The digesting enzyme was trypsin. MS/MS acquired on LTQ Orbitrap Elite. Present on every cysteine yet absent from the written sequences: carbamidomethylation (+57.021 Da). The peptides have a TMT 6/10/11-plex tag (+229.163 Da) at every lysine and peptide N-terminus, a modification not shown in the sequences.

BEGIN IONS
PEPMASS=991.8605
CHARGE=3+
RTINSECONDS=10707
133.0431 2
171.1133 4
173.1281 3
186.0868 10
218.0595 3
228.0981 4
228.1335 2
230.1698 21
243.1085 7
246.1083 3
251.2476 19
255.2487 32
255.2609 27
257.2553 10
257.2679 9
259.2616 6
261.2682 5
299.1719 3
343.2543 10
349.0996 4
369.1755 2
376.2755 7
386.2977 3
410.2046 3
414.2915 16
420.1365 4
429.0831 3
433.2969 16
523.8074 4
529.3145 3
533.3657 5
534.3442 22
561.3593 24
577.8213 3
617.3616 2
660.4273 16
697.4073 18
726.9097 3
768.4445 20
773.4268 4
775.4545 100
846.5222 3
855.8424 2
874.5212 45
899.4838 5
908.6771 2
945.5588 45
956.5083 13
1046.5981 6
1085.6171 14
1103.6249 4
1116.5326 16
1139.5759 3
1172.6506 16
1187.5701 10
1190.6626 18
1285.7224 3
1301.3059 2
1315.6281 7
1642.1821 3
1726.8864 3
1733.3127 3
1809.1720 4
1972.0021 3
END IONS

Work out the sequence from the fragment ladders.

Precursor m/z 991.8605, charge 3+, neutral mass 2972.560 Da.

y series, reading in from the C-terminus, initial value water plus a proton (19.018):
y1 376.2755: +357.2577 = K(+229.16)
y2 433.2969: +57.0214 = G
y3 534.3442: +101.0473 = T
y4 697.4073: +163.0631 = Y
y5 768.4445: +71.0372 = A
y6 899.4838: +131.0393 = M
y7 956.5083: +57.0245 = G
y8 1116.5326: +160.0243 = C(+57.02)
y9 1187.5701: +71.0375 = A
y 1315.6281: +128.0580 = a gap that could be Q, or A + G
Gap between the last y ion and the whole peptide (MH+): 1657.94 = an unread stretch

b series, read from the N-terminus, starting from a proton (1.007):
b1 343.2543: +342.2470 = L/I with the terminal +229.16
b2 414.2915: +71.0372 = A
b3 561.3593: +147.0678 = F
b4 660.4273: +99.0680 = V
b5 775.4545: +115.0272 = D
b6 874.5212: +99.0667 = V
b7 945.5588: +71.0376 = A
b8 1046.5981: +101.0393 = T
b9 1103.6249: +57.0268 = G
b10 1190.6626: +87.0377 = S

The complement of y 1315.6281 lies 468.28 from b 1190.6626: an unread stretch

The steps fix LAFVDVATGS{468.28}{128.0580}ACGMAYTGK, where a mass stands for residues that they leave open. L stands for leucine or isoleucine, which have the same mass.

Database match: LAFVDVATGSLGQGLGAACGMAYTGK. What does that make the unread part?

LGQGL weighs 468.270, for the gap of 468.28.
GA weighs 128.059, for the gap of 128.0580.
Total: 2972.551 Da calculated, 2972.560 Da from the precursor.

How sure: 99%
Peak assignments: 376.2755: y1; 433.2969: y2; 534.3442: y3; 697.4073: y4; 768.4445: y5; 899.4838: y6; 956.5083: y7; 1116.5326: y8; 1187.5701: y9; 1315.6281: y11; 343.2543: b1; 414.2915: b2; 561.3593: b3; 660.4273: b4; 775.4545: b5; 874.5212: b6; 945.5588: b7; 1046.5981: b8; 1103.6249: b9; 1190.6626: b10; 1085.6171: b9-H2O; 1172.6506: b10-H2O; 1285.7224: b11-H2O; 386.2977: a2; 533.3657: a3; 846.5222: a6; 171.1133: int VA; 186.0868: int GQ; 218.0595: int CG; 228.0981: int TGS-H2O; 228.1335: int GLG; 243.1085: int GQG; 246.1083: int TGS; 299.1719: int LGQ; 349.0996: int CGM; 420.1365: int ACGM; 133.0431: immonium C(cam); 230.1698: whole tag